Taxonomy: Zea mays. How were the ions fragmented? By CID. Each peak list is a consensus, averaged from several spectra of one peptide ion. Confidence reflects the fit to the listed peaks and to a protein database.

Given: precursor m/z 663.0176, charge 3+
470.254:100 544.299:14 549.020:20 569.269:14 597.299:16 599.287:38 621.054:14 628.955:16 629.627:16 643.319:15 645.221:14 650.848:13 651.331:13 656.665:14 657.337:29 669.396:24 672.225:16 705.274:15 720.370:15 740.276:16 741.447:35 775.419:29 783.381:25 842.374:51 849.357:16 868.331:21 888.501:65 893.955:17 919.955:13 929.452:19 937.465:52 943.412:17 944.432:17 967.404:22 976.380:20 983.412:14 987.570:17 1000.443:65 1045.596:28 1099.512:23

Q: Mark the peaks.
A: 470.254 (y4+), 599.287 (y5+), 842.374 (y7+), 943.412 (y8+), 1000.443 (y9+), 1099.512 (y10+), 893.955 (y16++), 937.465 (y17++), 741.447 (b7+), 888.501 (b8+), 987.570 (b9+), 983.412 (y9-NH3+), 657.337 (prec-NH3+++)

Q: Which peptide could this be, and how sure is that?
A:
- ISTTKPIFVGTNEEPPEK (high)

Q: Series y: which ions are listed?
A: y4, y5, y7, y8, y9, y10, y16 and y17.

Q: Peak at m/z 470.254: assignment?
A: m/z 470.254 is y4+: the last 4 residues (PPEK), charge 1+.

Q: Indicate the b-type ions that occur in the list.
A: b7, b8 and b9.

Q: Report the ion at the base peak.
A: The signal at m/z 470.254 corresponds to y4+, namely the last 4 residues (PPEK), charge 1+.